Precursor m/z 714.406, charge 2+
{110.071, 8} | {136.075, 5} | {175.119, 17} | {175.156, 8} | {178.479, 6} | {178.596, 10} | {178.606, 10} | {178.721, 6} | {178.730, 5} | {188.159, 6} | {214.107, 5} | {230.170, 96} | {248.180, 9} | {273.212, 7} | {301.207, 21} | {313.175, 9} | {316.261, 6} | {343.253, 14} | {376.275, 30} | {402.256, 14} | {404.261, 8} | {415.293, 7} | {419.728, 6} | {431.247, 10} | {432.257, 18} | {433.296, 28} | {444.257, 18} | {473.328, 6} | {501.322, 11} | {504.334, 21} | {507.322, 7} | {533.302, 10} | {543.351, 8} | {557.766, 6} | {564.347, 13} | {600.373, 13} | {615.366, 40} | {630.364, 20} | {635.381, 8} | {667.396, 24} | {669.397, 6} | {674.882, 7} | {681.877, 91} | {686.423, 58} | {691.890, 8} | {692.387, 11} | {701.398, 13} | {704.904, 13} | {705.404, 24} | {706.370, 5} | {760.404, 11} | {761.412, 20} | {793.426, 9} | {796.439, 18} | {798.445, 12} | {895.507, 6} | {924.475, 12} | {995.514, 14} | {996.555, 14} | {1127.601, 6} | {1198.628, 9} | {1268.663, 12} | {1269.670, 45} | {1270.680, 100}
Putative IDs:
1. (+229.16)-MATVEYAGK(+229.16): probable
2. (+229.16)-AMTVEYAGK(+229.16): unlikely
Theoretical neutral mass: 1426.7896 Da
Explained intensity: 26%
Backbone bonds with an ion: 7 of 8
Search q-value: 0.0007
Protein: Sulfite reductase (tusE, A0A6P1ZFL0)
Precursor neutral mass: 1426.797 Da
What each peak is, taking the likeliest candidate: 230.170 tag ion; 376.275 y(1); 433.296 y(2); 667.396 y(4); 504.334 y(3); 761.412 b(5); 796.439 y(5); 996.555 y(7); 995.514 b(7); 924.475 b(6); 895.507 y(6); 136.075 immonium Y

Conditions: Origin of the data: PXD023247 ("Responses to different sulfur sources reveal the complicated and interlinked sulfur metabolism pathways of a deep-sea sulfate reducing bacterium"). Sample organism: Oceanidesulfovibrio marinus. A sulfate-reducing bacterium isolated from deep-sea cold seep sediment was grown in sulfate-reducing medium with different added sulfur sources (sulfate, thiosulfate, sulfite, sulfide) or incubated in situ at a cold seep versus the laboratory, and its proteome was compared by TMT-labelled quantitative proteomics. The runs are high-pH reverse-phase fractions of a pooled TMT-labelled peptide mixture. The protease used was trypsin. These are HCD spectra acquired on Q Exactive Plus.